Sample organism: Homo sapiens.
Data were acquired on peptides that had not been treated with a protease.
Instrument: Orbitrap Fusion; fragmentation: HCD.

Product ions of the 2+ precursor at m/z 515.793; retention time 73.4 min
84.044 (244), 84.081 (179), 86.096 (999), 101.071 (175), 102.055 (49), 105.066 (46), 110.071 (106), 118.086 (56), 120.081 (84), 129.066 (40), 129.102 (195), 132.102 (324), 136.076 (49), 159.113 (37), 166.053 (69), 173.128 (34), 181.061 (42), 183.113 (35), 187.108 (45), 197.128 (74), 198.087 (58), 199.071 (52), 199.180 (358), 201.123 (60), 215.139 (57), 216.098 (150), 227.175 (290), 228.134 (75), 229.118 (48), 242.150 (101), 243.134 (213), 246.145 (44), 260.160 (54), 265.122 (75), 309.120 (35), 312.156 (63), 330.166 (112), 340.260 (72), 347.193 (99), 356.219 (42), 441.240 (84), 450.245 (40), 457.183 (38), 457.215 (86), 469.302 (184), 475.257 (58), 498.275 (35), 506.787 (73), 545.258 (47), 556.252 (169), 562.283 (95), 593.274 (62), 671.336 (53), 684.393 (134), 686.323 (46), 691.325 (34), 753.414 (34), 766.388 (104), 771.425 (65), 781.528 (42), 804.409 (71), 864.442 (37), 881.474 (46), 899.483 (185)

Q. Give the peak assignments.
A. 132.102 [y1], 260.160 [y2], 347.193 [y3], 562.283 [y5], 691.325 [y6], 804.409 [y7], 227.175 [b2], 340.260 [b3], 469.302 [b4], 684.393 [b6], 771.425 [b7], 899.483 [b8], 242.150 [y2-H2O], 243.134 [y2-NH3], 330.166 [y3-NH3], 545.258 [y5-NH3], 753.414 [b7-H2O], 881.474 [b8-H2O], 199.180 [a2], 506.787 [precursor-H2O(2+)], 198.087 [int SQ-H2O], 216.098 [int SQ], 356.219 [int LLE], 84.044 [immonium E-H2O], 86.096 [immonium L/I], 101.071 [immonium Q], 102.055 [immonium E]

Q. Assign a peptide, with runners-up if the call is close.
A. LLLESQSQL 99%

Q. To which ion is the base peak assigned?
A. The m/z 86.096 peak is immonium L/I, meaning the immonium ion of leucine or isoleucine.

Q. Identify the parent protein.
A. Ribosome-binding protein 1 (RRBP1, Q9P2E9), residues 1229 to 1237.